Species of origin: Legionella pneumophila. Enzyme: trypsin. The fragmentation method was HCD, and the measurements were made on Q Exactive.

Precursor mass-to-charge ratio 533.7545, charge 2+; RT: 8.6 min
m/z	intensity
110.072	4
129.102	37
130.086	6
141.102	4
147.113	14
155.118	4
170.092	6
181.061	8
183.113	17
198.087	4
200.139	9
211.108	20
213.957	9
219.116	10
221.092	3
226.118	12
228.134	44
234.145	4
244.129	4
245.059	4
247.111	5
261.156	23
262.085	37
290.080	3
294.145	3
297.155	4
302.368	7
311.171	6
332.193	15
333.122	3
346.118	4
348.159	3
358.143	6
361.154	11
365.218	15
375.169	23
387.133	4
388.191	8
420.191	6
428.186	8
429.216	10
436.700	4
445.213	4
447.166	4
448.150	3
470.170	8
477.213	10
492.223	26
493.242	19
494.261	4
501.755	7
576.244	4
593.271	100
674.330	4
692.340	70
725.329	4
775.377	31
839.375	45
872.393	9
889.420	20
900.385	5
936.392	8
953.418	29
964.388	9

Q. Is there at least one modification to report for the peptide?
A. Yes, the peptide has oxidation on M3 and carbamidomethylation on C6.

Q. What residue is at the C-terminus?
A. Lysine (K)

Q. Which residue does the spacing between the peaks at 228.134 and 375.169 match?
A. The interval measures 147.035 and matches methionine (M) with oxidation, residue mass 147.035.

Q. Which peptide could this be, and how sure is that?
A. INM(ox)VTC(cam)ANK
Certainty: 0.99

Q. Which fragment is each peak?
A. [(129.102, "y(1)-H2O"), (130.086, "y(1)-NH3"), (147.113, "y(1)"), (200.139, "a(2)"), (211.108, "b(2)-NH3"), (219.116, "M(ox)V-CO internal"), (228.134, "b(2)"), (244.129, "y(2)-NH3"), (247.111, "M(ox)V internal"), (261.156, "y(2)"), (262.085, "NM(ox) internal"), (311.171, "b(3)-CH4SO"), (332.193, "y(3)"), (333.122, "TC(cam)A internal"), (346.118, "C(cam)AN internal"), (348.159, "M(ox)VT internal"), (358.143, "b(3)-NH3"), (361.154, "NM(ox)V internal"), (375.169, "b(3)"), (388.191, "y(7)-CH4SO++"), (420.191, "y(7)++"), (445.213, "y(8)-CH4SO++"), (447.166, "TC(cam)AN internal"), (477.213, "y(8)++"), (492.223, "y(4)"), (501.755, "parent-CH4SO++"), (576.244, "y(5)-NH3"), (593.271, "y(5)"), (674.330, "y(6)-H2O"), (692.340, "y(6)"), (775.377, "y(7)-CH4SO"), (839.375, "y(7)"), (889.420, "y(8)-CH4SO"), (936.392, "y(8)-NH3"), (953.418, "y(8)")]

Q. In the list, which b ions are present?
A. b2 and b3.

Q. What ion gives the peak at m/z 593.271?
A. Peak m/z 593.271 -> y(5): the last 5 residues (TCANK), charge 1+.